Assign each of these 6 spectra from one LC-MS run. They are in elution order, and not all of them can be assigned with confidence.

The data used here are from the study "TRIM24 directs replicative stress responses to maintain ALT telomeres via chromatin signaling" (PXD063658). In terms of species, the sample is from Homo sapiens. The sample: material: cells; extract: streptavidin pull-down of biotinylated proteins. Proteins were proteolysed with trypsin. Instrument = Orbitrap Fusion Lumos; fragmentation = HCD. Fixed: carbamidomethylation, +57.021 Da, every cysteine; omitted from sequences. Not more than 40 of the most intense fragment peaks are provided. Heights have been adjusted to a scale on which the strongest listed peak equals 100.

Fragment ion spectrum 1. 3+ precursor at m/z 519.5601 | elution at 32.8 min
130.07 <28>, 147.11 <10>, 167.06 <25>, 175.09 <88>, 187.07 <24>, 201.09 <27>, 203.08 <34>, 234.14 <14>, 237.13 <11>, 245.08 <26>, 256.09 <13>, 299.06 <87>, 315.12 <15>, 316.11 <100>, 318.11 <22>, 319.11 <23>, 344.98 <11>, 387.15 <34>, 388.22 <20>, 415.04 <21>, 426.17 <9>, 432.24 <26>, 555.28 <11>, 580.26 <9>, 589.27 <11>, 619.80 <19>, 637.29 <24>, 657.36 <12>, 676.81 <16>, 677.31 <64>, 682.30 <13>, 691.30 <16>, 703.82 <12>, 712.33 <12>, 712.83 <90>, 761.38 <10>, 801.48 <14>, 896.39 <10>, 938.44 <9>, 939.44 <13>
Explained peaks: none made
Suggested sequence: no peptide assigned
Precursor neutral mass: 1555.658 Da

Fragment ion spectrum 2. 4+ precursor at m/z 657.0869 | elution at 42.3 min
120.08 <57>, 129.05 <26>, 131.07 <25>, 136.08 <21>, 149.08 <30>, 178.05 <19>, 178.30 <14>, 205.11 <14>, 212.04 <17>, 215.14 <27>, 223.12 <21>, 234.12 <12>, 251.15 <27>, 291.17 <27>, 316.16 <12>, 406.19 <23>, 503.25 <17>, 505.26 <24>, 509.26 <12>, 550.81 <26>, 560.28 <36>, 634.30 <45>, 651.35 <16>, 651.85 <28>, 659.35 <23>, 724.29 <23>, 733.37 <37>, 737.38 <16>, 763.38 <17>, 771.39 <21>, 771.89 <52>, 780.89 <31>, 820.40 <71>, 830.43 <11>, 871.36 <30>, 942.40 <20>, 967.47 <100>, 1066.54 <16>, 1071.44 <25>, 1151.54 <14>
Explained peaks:
120.08,imm. F
251.15,b(2)
291.17,y(3)
406.19,y(4)
505.26,y(5)
550.81,b(10)++
634.30,y(6)
651.35,b(12)++
733.37,y(7)
771.39,b(15)-H2O++
771.89,b(15)-NH3++
820.40,y(8)
967.47,y(9)
1066.54,y(10)
Suggested sequence: LHDKVHTVVASNNGSVFSVEVDGSK (0.90)
Modified residues: none | Cleavages seen: 11 of 24 | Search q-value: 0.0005 | Precursor neutral mass: 2624.318 Da

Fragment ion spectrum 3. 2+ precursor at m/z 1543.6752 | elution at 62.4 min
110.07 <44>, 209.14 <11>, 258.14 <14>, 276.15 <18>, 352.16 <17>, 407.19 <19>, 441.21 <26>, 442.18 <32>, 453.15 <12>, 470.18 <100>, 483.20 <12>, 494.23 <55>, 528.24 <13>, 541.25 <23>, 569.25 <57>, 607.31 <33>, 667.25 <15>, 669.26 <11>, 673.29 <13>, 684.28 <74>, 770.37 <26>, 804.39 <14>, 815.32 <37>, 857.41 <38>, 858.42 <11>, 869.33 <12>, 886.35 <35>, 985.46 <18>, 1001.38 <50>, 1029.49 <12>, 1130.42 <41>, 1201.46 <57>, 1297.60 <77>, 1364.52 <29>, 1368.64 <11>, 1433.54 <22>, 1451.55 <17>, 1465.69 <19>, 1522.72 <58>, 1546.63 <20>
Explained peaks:
110.07,imm. H
258.14,y(2)-H2O
276.15,y(2)
352.16,internal-HVD
407.19,y(3)
441.21,internal-PSQQ
442.18,a(4)
453.15,b(4)-NH3
470.18,b(4)
483.20,internal-MHVD
494.23,y(4)
528.24,internal-PSQQS
541.25,a(5)
569.25,b(5)
607.31,y(5)
667.25,b(6)-NH3
684.28,b(6)
770.37,y(6)
815.32,b(7)
857.41,y(7)
886.35,b(8)
985.46,y(8)
1001.38,b(9)
1130.42,b(10)
1201.46,b(11)
1297.60,y(11)
1364.52,b(12)
1368.64,y(12)
1433.54,b(13)-H2O
1451.55,b(13)
1465.69,y(13)
1522.72,y(14)
1546.63,b(14)-H2O
Suggested sequence: NSMHVDMADEAYSIGPAPSQQSYLSMEK (0.99)
Modified residues: none | Cleavages seen: 21 of 27 | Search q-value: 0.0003 | Precursor neutral mass: 3085.336 Da

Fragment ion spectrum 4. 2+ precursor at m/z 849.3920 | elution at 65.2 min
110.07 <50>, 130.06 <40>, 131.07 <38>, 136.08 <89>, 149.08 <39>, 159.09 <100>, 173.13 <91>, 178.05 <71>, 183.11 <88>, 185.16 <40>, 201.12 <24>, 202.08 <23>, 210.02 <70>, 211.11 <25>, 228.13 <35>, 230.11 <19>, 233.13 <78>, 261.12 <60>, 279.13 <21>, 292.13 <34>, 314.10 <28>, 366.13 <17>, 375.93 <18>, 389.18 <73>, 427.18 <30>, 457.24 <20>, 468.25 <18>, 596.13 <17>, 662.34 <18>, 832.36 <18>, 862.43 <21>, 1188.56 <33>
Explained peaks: none made
Suggested sequence: no peptide assigned
Precursor neutral mass: 1696.769 Da

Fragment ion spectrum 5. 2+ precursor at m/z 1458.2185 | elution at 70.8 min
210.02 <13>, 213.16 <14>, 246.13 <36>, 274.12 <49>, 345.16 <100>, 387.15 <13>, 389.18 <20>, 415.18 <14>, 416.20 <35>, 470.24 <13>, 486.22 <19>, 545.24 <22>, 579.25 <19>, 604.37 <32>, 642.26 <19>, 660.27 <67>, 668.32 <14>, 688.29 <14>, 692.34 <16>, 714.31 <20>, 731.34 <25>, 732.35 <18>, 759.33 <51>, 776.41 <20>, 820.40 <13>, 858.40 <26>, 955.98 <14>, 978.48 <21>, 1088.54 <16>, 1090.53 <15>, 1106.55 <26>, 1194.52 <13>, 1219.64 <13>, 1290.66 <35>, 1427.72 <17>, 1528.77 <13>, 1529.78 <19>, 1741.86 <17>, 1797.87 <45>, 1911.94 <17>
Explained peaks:
246.13,a(2)
274.12,b(2)
345.16,b(3)
387.15,internal-AAED
415.18,internal-AEDV
416.20,b(4)
545.24,b(5)
604.37,y(5)
642.26,b(6)-H2O
660.27,b(6)
731.34,a(7)
759.33,b(7)
776.41,y(7)
858.40,b(8)
955.98,y(18)++
978.48,y(9)
1088.54,y(10)-H2O
1106.55,y(10)
1219.64,y(11)
1290.66,y(12)
1427.72,y(13)
1528.77,y(14)
1529.78,y(14) M+1
1797.87,y(17)
Suggested sequence: CLAAEDVVFIGPDTHAIQAMGDKIESK (0.99)
Modified residues: only the fixed ones | Cleavages seen: 17 of 26 | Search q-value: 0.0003 | Precursor neutral mass: 2914.422 Da

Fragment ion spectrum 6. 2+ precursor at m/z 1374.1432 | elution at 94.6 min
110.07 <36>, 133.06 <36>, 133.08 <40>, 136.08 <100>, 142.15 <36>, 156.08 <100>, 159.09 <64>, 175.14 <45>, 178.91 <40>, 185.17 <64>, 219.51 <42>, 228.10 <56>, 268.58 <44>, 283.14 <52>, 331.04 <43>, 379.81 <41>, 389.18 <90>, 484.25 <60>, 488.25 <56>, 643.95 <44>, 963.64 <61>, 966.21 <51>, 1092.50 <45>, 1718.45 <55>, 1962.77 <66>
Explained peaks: none made
Suggested sequence: unknown
Precursor neutral mass: 2746.272 Da